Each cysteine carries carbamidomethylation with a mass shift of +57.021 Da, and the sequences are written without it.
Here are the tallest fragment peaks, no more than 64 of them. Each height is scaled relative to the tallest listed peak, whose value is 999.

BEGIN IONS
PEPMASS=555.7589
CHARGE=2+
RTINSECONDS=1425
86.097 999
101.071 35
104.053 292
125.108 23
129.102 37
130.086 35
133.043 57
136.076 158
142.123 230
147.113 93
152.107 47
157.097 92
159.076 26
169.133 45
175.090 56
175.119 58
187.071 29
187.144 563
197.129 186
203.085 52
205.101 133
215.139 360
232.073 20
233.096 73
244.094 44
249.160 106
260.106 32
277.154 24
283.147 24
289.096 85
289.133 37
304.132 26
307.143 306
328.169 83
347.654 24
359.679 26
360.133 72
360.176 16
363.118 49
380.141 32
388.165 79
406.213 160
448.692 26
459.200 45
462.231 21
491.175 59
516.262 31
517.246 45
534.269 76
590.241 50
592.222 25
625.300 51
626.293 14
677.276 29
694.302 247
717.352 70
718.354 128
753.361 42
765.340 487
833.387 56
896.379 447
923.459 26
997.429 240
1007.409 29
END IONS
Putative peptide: ITMACQVCK (confident)
Modified residues: only the fixed ones; Elemental formula: C44H79N13O14S3; Monoisotopic mass: 1109.5032 Da; Share of listed intensity explained: 79%; Protein's organism: Frankia alni; Residues the ladder does not order: none
Marked peaks:
| m/z | ion |
|---|---|
| 86.097 | imm. L/I |
| 187.144 | a2 |
| 765.340 | y6 |
| 896.379 | y7 |
| 215.139 | b2 |
| 307.143 | y2 |
| 104.053 | imm. M |
| 694.302 | y5 |
| 997.429 | y8 |
| 197.129 | b2-H2O |
| 406.213 | y3 |
| 205.101 | int TM-CO |
| 147.113 | y1 |
| 289.096 | int CQ |
| 328.169 | b3-H2O |
| 388.165 | int CQV |
| 534.269 | y4 |
| 233.096 | int TM |
| 360.133 | int ACQ |
| 491.175 | int MACQ |
| 133.043 | imm. C(cam) |
| 175.090 | int MA-CO |
| 203.085 | int MA |
| 363.118 | int MAC |
| 459.200 | int ACQV |
| 517.246 | y4-NH3 |
| 129.102 | y1-H2O |
| 289.133 | y2-H2O |
| 130.086 | y1-NH3 |
| 101.071 | imm. Q |
| 260.106 | int VC |
| 516.262 | y4-H2O |
| 677.276 | y5-NH3 |
| 304.132 | int TMA |
| 448.692 | y7++ |
| 347.654 | y5++ |
| 232.073 | int AC |

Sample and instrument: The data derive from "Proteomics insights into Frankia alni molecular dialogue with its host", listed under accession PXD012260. The sample originates from Frankia alni ACN14a. Enzyme: trypsin. Spectrometer: Q Exactive.